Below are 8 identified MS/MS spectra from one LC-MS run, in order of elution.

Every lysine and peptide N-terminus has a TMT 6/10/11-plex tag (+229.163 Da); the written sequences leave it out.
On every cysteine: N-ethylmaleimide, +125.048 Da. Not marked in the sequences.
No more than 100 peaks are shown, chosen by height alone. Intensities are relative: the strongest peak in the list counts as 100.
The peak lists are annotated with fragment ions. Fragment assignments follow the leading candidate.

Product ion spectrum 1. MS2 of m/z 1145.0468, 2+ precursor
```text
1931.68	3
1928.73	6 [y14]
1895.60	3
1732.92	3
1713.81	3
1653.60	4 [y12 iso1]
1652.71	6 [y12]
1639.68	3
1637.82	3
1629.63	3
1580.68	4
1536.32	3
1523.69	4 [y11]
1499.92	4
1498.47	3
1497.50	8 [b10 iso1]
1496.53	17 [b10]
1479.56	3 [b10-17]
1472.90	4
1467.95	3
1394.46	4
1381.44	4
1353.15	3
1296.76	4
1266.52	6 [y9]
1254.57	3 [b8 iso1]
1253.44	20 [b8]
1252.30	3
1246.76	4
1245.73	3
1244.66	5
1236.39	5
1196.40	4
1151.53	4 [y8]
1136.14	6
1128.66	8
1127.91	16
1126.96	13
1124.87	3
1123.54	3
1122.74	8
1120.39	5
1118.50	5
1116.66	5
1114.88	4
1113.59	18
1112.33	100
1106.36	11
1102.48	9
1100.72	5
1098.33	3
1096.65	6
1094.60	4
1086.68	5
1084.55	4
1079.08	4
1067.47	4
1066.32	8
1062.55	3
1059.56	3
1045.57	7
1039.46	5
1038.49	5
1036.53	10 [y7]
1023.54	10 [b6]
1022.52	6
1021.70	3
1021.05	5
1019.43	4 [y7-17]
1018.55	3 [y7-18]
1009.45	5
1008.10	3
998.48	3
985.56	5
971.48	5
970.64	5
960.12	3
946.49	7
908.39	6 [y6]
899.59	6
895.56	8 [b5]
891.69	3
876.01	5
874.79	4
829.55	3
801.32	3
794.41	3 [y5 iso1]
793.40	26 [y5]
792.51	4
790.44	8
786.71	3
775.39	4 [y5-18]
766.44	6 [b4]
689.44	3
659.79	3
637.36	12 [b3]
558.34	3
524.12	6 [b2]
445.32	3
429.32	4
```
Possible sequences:
* MYIEEQDDQDGSSWK, probability 99%
Error: +5.1 ppm; Species: Mus musculus; Measured neutral mass: 2288.079 Da

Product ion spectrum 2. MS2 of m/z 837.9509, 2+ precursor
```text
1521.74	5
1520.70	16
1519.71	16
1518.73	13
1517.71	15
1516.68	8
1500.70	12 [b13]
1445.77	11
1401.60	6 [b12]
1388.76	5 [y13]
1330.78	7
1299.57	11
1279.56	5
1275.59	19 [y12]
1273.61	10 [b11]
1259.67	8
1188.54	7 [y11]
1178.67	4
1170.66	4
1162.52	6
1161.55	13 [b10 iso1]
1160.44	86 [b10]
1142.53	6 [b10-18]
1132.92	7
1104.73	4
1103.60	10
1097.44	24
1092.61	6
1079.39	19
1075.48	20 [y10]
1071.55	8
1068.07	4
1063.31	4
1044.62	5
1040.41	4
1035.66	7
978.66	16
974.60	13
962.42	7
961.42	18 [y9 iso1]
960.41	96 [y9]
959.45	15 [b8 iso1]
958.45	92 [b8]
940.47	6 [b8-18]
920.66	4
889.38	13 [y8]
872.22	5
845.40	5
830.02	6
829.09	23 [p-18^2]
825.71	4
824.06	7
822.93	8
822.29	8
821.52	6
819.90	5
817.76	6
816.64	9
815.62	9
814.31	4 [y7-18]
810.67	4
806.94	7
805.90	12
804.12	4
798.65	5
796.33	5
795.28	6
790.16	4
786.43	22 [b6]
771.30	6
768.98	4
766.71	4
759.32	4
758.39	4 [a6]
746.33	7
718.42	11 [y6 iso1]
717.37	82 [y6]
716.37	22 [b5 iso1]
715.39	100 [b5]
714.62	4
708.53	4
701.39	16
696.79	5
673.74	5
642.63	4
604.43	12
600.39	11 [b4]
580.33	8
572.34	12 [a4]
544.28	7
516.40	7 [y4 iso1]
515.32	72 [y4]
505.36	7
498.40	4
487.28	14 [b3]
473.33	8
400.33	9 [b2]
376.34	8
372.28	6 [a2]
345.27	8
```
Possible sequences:
* GLSLDAGDSDLQVR, probability 99%
Error: +5.1 ppm; Species: Mus musculus; Measured neutral mass: 1673.887 Da

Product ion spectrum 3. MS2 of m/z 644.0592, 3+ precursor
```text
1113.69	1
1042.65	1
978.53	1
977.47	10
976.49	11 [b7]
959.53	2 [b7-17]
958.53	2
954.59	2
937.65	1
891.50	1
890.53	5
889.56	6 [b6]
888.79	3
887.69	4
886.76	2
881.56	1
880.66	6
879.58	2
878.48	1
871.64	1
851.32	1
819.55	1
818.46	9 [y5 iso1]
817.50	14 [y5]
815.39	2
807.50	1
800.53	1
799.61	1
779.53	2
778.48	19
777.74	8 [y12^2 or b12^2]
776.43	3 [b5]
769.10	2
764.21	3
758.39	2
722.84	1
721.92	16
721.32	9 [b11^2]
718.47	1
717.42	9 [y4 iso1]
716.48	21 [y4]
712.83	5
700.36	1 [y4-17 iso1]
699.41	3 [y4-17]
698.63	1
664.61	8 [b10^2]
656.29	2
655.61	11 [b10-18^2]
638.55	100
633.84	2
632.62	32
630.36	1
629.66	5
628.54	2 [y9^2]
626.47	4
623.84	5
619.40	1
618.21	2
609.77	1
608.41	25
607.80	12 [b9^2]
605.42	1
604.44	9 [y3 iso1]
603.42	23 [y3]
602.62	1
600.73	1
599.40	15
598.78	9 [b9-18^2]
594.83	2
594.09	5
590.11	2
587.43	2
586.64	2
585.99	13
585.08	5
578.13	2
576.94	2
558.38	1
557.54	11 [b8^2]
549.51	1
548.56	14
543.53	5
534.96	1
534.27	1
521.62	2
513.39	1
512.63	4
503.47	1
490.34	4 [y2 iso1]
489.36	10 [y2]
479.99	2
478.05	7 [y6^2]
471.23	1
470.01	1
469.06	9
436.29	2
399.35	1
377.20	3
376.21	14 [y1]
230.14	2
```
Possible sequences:
* FQLGTLSHTLNIK, probability 99%
Error: +5.4 ppm; Species: Mus musculus; Measured neutral mass: 1929.156 Da

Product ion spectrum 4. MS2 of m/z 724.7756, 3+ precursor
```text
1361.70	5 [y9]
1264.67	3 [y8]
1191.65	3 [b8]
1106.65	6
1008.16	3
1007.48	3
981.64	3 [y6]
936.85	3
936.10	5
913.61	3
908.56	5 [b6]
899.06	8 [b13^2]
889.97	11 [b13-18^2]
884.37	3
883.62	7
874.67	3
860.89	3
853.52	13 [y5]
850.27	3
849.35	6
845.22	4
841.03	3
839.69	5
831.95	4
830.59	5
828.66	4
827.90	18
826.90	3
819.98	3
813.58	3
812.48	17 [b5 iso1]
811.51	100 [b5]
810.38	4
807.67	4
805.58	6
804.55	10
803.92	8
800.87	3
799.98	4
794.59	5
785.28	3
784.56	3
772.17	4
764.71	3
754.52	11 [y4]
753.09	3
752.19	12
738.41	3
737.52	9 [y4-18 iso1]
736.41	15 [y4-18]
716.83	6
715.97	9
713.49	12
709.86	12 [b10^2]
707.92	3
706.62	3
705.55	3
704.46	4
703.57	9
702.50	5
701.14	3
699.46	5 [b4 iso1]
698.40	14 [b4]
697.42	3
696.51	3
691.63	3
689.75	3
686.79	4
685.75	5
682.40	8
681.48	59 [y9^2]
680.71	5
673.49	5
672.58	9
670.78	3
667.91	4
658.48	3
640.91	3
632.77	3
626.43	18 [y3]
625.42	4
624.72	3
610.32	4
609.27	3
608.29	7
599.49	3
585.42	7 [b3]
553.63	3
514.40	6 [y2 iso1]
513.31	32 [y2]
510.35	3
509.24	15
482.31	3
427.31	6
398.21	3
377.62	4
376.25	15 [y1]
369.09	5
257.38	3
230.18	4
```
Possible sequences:
* VQQLLPPWQVQIHK, probability 99%
Error: +3.0 ppm; Species: Mus musculus; Measured neutral mass: 2171.305 Da

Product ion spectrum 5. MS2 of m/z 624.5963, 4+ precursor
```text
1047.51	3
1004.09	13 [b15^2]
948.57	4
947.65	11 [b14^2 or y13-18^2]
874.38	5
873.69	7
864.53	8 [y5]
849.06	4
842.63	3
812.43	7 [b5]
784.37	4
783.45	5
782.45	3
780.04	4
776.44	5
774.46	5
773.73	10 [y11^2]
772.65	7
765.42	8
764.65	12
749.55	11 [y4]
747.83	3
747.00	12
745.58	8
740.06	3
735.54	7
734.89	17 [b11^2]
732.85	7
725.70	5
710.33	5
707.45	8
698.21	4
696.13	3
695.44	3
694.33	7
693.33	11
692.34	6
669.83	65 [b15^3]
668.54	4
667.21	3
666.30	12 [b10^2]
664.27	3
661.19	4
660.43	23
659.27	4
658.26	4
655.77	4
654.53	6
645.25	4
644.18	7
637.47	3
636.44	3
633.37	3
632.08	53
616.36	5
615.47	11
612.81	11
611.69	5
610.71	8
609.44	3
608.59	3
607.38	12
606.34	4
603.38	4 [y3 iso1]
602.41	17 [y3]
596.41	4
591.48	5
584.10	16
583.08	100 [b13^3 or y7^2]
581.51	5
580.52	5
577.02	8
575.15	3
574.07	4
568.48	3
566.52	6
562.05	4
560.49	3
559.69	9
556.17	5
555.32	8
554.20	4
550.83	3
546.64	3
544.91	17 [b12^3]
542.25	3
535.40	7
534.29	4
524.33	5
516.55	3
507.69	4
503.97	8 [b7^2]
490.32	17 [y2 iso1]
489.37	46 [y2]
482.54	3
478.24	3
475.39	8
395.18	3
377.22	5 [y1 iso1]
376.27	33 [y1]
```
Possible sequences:
* ALAVCHGPLDHYDFLIK, probability 99%
Error: +4.5 ppm; Measured neutral mass: 2494.356 Da

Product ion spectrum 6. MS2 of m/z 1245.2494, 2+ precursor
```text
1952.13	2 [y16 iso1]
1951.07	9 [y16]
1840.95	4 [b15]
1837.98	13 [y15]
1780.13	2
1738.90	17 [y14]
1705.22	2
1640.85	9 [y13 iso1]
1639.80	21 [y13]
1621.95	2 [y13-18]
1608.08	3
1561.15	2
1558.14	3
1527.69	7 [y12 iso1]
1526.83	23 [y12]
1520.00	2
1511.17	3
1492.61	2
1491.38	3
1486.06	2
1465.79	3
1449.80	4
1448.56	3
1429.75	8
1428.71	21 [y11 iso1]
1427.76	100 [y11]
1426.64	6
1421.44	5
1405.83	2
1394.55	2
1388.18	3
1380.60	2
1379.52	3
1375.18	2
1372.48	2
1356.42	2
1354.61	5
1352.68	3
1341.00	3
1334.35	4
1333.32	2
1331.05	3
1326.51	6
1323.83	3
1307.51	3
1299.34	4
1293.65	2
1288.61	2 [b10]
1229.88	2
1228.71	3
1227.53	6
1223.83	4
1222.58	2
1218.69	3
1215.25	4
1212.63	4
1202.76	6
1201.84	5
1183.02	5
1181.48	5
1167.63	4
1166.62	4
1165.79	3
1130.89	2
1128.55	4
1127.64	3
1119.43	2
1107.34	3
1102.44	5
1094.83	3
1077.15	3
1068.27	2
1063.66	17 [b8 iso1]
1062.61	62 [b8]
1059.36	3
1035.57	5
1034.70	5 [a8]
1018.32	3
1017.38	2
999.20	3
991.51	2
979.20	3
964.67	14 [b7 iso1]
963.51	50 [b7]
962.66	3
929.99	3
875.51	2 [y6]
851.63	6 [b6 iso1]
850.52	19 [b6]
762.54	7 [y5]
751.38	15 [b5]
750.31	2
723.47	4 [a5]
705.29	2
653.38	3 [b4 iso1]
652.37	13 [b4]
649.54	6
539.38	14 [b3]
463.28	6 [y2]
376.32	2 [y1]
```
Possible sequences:
* GHDIVVLVPEVNLLLGESK, probability 99%
Error: +6.9 ppm; Species: Mus musculus; Measured neutral mass: 2488.484 Da

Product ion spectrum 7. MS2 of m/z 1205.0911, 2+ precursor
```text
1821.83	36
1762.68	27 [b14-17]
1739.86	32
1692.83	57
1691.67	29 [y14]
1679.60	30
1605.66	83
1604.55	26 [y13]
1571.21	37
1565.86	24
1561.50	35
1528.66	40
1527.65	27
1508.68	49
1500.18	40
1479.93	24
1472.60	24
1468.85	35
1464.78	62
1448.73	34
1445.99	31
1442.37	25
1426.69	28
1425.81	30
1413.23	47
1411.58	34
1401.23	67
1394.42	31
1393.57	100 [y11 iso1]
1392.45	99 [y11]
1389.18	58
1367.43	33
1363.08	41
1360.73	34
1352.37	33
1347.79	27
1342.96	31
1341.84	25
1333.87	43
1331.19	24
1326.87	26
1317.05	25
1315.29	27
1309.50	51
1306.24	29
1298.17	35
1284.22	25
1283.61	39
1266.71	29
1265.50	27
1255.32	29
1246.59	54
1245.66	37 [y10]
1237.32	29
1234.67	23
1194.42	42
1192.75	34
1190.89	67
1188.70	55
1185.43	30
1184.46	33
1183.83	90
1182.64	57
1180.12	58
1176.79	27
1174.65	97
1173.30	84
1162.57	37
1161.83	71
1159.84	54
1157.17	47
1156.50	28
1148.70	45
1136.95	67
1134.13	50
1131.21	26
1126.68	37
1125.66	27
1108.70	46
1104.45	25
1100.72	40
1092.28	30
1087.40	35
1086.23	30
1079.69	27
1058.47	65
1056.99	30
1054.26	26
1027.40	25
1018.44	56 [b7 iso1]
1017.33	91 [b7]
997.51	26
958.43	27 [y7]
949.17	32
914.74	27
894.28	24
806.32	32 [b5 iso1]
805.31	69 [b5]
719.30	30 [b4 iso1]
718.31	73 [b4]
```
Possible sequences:
* DMLESPDFSTVLNTCLNR, probability 90%
Error: +5.0 ppm; Species: Mus musculus; Measured neutral mass: 2408.168 Da

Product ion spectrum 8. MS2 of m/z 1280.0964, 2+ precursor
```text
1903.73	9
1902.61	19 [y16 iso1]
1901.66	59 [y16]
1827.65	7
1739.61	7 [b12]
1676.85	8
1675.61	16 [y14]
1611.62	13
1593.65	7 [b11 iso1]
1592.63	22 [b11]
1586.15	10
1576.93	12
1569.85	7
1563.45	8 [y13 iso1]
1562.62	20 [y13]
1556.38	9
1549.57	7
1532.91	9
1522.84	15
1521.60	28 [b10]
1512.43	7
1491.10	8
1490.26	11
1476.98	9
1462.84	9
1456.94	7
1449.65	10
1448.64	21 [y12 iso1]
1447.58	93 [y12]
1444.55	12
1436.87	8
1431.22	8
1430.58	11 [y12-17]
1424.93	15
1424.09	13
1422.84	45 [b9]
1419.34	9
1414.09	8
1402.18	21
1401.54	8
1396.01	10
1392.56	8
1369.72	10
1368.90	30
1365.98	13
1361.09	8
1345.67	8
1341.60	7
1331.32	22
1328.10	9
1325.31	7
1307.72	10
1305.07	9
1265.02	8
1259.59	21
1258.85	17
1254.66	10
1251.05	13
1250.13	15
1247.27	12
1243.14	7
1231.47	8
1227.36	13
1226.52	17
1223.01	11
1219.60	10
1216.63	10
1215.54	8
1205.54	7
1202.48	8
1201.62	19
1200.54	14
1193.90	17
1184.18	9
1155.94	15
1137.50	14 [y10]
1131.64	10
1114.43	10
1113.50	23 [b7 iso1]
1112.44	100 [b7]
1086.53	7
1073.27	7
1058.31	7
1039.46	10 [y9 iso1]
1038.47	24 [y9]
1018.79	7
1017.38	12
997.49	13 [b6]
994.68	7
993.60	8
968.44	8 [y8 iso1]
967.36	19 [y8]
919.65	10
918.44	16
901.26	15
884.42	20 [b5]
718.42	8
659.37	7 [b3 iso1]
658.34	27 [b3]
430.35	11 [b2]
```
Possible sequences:
* EACPELDYFVAFSSVSCGR, probability 99%
Error: +4.8 ppm; Species: Mus musculus; Measured neutral mass: 2558.178 Da

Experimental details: The biological material was derived from Mus musculus. The enzyme used for digestion was trypsin. Instrument: LTQ Orbitrap Velos, CID. Fragment tolerance: 0.5 m/z.